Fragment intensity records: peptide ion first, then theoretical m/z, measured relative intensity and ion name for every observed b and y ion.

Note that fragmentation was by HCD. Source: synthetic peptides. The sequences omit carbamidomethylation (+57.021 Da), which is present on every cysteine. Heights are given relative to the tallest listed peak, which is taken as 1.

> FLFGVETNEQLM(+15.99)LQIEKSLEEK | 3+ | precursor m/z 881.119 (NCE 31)
<pre>
147.11 0.23 y1
261.16 1.00 b2
276.16 0.09 y2
405.20 0.06 y3
408.23 0.10 b3
465.25 0.13 b4
605.31 0.18 y5
693.36 0.08 b6
733.41 0.12 y6
794.41 0.21 b7
802.93 0.15 y13^2+
862.45 0.23 y7
867.45 0.12 y14^2+
924.47 0.24 y15^2+
975.00 0.43 y16^2+
1039.52 0.77 y17^2+
1089.05 0.18 y18^2+
1103.59 0.10 y9
1117.56 0.74 y19^2+
1191.10 0.59 y20^2+
1216.68 0.20 y10
1247.64 0.10 y21^2+
1363.71 0.11 y11
</pre>

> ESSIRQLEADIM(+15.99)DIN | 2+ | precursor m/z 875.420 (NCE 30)
<pre>
133.06 0.21 y1
246.14 0.14 y2
304.11 0.05 b3
361.17 0.04 y3
472.25 0.05 b8^2+
508.21 0.13 y4
565.28 0.41 b10^2+
573.30 0.12 b5
621.29 0.05 y5
621.82 0.07 b11^2+
695.34 0.16 b12^2+
701.36 0.09 b6
752.85 0.22 b13^2+
814.44 0.41 b7
943.48 0.55 b8
1014.52 0.47 b9
1129.55 1.00 b10
1242.63 0.50 b11
1389.67 0.18 b12
1504.69 0.25 b13
</pre>

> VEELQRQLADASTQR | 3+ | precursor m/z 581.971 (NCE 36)
<pre>
175.12 0.17 y1
229.12 0.46 b2
303.18 0.04 y2
358.16 0.12 b3
378.21 0.02 b6^2+
404.23 0.07 y3
442.24 0.02 b7^2+
471.24 0.01 b4
491.26 0.20 y4
498.78 0.01 b8^2+
562.29 0.71 y5
573.30 0.14 y10^2+
637.33 0.26 y11^2+
677.32 0.44 y6
693.88 0.40 y12^2+
748.36 0.40 y7
755.40 0.08 b6
758.40 1.00 y13^2+
785.40 0.01 b14^2+
822.92 0.65 y14^2+
861.44 0.12 y8
883.46 0.11 b7
989.50 0.09 y9
996.55 0.01 b8
</pre>

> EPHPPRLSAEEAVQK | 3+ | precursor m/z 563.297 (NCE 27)
<pre>
147.11 0.06 y1
227.10 0.02 b2
275.17 0.03 y2
364.16 0.08 b3
374.24 0.01 y3
445.28 0.02 y4
565.81 0.01 y10^2+
574.32 0.01 y5
614.34 0.08 y11^2+
657.83 0.03 b12^2+
662.86 1.00 y12^2+
703.36 0.01 y6
707.36 0.03 b13^2+
731.39 0.14 y13^2+
771.39 0.02 b14^2+
974.52 0.01 y9
</pre>

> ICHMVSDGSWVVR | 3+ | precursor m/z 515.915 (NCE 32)
<pre>
175.12 0.38 y1
271.61 0.02 b4^2+
274.12 0.10 b2
274.19 0.39 y2
280.17 0.08 y4^2+
321.15 0.02 b5^2+
323.69 0.02 y5^2+
364.66 0.03 b6^2+
373.26 1.00 y3
411.18 0.47 b3
422.18 0.02 b7^2+
494.20 0.02 b9^2+
542.22 0.26 b4
559.34 0.74 y4
641.29 0.18 b5
646.37 0.20 y5
703.39 0.34 y6
728.32 0.05 b6
818.42 0.19 y7
843.35 0.04 b7
900.37 0.08 b8
905.45 0.21 y8
987.40 0.10 b9
1004.52 0.05 y9
1135.56 0.03 y10
</pre>

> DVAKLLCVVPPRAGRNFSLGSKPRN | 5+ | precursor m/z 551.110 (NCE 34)
<pre>
133.06 0.20 y1
193.61 0.12 y3^2+
215.10 0.50 b2
257.66 0.01 y4^2+
286.14 0.07 b3
289.16 0.02 y2
301.17 0.02 y5^2+
329.69 0.03 y6^2+
386.21 0.70 y3
400.72 0.04 b7^2+
414.23 0.06 b4
514.31 0.03 y4
527.32 0.14 b5
548.32 0.08 b10^2+
552.97 0.04 y15^3+
560.30 0.02 y10^2+
585.32 1.00 y16^3+
601.34 0.03 y5
618.35 0.54 y17^3+
638.35 0.01 y11^2+
640.40 0.06 b6
651.37 0.60 y18^3+
658.36 0.06 y6
661.03 0.08 b18^3+
698.73 0.05 b19^3+
702.38 0.03 y13^2+
704.71 0.96 y19^3+
717.73 0.06 b20^3+
742.41 0.69 y20^3+
746.74 0.05 b21^3+
771.45 0.02 y7
780.10 0.68 y21^3+
780.43 0.93 y14^2+
800.43 0.07 b7
822.80 0.01 y22^3+
877.48 0.02 y16^2+
899.50 0.05 b8
</pre>

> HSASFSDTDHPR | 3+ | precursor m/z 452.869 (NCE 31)
<pre>
175.12 0.52 y1
205.12 0.27 y3^2+
225.10 0.51 b2
262.63 0.13 y4^2+
272.17 1.00 y2
296.14 0.12 b3
313.16 0.36 y5^2+
370.67 0.20 y6^2+
383.17 0.47 b4
409.23 0.77 y3
414.19 0.16 y7^2+
487.72 0.16 y8^2+
524.26 0.46 y4
530.24 0.31 b5
531.24 0.19 y9^2+
617.27 0.16 b6
625.31 0.41 y5
732.29 0.28 b7
740.33 0.36 y6
827.36 0.36 y7
948.37 0.17 b9
1061.46 0.14 y9
</pre>

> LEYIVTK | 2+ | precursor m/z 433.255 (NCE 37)
<pre>
147.11 0.40 y1
243.13 0.33 b2
248.16 1.00 y2
312.19 0.01 y5^2+
347.23 0.57 y3
406.20 0.26 b3
460.31 0.16 y4
623.38 0.22 y5
752.42 0.10 y6
</pre>

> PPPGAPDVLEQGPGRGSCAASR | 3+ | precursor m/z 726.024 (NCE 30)
<pre>
175.12 0.04 y1
195.11 0.13 b2
349.19 0.01 b4
420.22 0.05 b5
509.75 0.01 y10^2+
538.26 0.01 y11^2+
602.29 0.10 y12^2+
632.30 0.02 b7
666.81 0.03 y13^2+
708.31 0.03 y7
723.35 0.05 y14^2+
731.37 0.01 b8
772.88 0.20 y15^2+
830.40 0.03 y16^2+
844.46 0.01 b9
878.92 0.48 y17^2+
914.44 0.06 y18^2+
942.95 0.20 y19^2+
991.48 1.00 y20^2+
1001.48 0.02 b21^2+
1040.01 0.13 y21^2+
</pre>

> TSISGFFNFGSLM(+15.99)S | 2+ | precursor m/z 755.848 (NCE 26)
<pre>
106.05 0.04 y1
189.09 0.28 b2
253.09 1.00 y2
302.17 0.14 b3
366.17 0.28 y3
389.20 0.18 b4
446.22 0.08 b5
453.20 0.13 y4
510.22 0.29 y5
593.29 0.20 b6
657.29 0.42 y6
740.36 0.07 b7
771.33 0.31 y7
854.40 0.16 b8
918.40 0.27 y8
1001.47 0.19 b9
1058.49 0.08 b10
1122.49 0.07 y10
1145.53 0.17 b11
1209.52 0.11 y11
1258.61 0.07 b12
</pre>

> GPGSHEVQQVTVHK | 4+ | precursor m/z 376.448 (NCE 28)
<pre>
147.11 0.22 y1
155.08 0.09 b2
218.60 0.19 b5^2+
242.65 0.08 y4^2+
283.12 0.35 b6^2+
284.17 0.57 y2
332.66 0.26 b7^2+
383.24 0.20 y3
396.69 0.75 b8^2+
460.71 0.24 b9^2+
484.29 1.00 y4
565.24 0.14 b6
583.36 0.14 y5
664.30 0.20 b7
792.36 0.22 b8
</pre>

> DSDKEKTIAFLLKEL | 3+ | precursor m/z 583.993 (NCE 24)
<pre>
132.10 0.51 y1
203.07 0.31 b2
261.14 0.24 y2
308.21 0.06 y5^2+
318.09 0.08 b3
381.74 0.22 y6^2+
389.24 0.45 y3
402.69 0.21 b7^2+
417.26 0.09 y7^2+
459.23 0.66 b8^2+
473.80 0.10 y8^2+
494.75 0.84 b9^2+
502.32 0.90 y4
568.29 0.58 b10^2+
575.23 0.09 b5
588.37 0.08 y10^2+
615.41 0.79 y5
624.83 0.67 b11^2+
652.89 0.08 y11^2+
681.37 0.65 b12^2+
703.33 0.28 b6
716.94 0.14 y12^2+
745.42 0.52 b13^2+
762.48 1.00 y6
774.46 0.16 y13^2+
804.37 0.20 b7
809.94 0.64 b14^2+
833.51 0.80 y7
917.46 0.11 b8
946.60 0.05 y8
988.49 0.10 b9
</pre>

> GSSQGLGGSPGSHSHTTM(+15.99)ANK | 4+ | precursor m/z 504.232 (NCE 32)
<pre>
145.06 0.25 b2
147.11 0.10 y1
232.09 0.09 b3
261.16 0.10 y2
360.15 0.06 b4
428.53 0.67 y12^3+
457.54 0.05 y13^3+
521.74 0.07 y9^2+
565.26 0.12 y10^2+
580.28 0.08 y5
585.26 0.06 b19^3+
593.77 0.34 y11^2+
642.29 1.00 y12^2+
644.30 0.09 b8
681.32 0.07 y6
714.32 0.12 y14^2+
742.83 0.34 y15^2+
818.38 0.09 y7
905.41 0.09 y8
</pre>